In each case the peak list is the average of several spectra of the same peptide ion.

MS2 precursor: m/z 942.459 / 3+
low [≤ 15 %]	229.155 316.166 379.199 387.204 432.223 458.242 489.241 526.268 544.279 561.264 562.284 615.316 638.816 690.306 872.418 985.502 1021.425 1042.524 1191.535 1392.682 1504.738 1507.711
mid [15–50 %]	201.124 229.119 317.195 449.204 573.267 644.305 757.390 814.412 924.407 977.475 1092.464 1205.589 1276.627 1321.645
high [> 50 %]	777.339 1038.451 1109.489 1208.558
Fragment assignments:
- a2+, 201.124
- b2+, 229.119
- PAF internal, 316.166
- y3+, 317.195
- b4-H2O+, 379.199
- PAFA internal, 387.204
- y4+, 432.223
- GYLD internal, 449.204
- PAFAA internal, 458.242
- b5-H2O+, 526.268
- b5+, 544.279
- y5+, 561.264
- PAFAAD internal, 573.267
- b6+, 615.316
- y6+, 690.306
- y7+, 777.339
- b9+, 872.418
- y8+, 924.407
- y18++, 977.475
- b10+, 985.502
- y9-NH3+, 1021.425
- y9+, 1038.451
- b11+, 1042.524
- y10-NH3+, 1092.464
- y10+, 1109.489
- y11-NH3+, 1191.535
- b12+, 1205.589
- y11+, 1208.558
- y12+, 1321.645
- y13+, 1392.682
- b15+, 1504.738
- y14+, 1507.711
Ranked matches:
1) EVPAFAADAIGYLDAIVANFSEEDAAR (prob. 99%)
Modified residues: none
Molecular formula: C126H189N31O43
Monoisotopic mass: 2824.3556 Da

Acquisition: The sample originates from Escherichia coli. Fragmentation = HCD.